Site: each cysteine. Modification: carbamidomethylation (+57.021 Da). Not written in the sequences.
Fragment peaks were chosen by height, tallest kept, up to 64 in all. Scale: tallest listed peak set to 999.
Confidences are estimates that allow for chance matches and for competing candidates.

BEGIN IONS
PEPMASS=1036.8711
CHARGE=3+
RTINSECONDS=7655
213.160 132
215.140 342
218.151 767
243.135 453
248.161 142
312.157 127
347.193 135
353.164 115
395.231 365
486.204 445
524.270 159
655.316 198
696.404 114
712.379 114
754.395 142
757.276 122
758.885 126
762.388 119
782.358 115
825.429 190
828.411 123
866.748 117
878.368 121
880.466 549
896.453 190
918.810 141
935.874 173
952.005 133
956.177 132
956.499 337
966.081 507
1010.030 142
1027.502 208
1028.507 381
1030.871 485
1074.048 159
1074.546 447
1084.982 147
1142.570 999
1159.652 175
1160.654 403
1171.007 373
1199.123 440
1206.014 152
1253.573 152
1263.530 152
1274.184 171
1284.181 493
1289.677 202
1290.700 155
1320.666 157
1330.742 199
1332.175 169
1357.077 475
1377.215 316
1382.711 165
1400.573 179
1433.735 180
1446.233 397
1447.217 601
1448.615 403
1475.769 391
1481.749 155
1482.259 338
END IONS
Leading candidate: ELLDAGLLHEDVQTVWGEGLRPYAVEAK
Confidence: 0.98
PTMs: none; Formula: C140H218N36O44; Calculated mass: 3107.5928 Da; Precursor mass error: -0.4 ppm; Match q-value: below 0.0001; Neutral mass: 3107.591 Da; Order taken from the database: E1-L2, D4-A5, G6-L7, E10-D11, V12-Q13, T14-V15, G17-A24
Labelled peaks: a2 215.140, y2 218.151, b2 243.135, y3 347.193, b5-H2O 524.270, b7 712.379, b14-H2O++ 758.885, y17++ 952.005, p-H2O+++ 1030.871, y19++ 1074.048, y20++ 1142.570, y21++ 1199.123, y23++ 1284.181, y12 1289.677, b24++ 1332.175, y25++ 1377.215, b13 1433.735, b26++ 1446.233, y13 1475.769, b27++ 1481.749, b27++ iso1 1482.259

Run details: Protein digestion was performed with trypsin. The instrument was Q Exactive.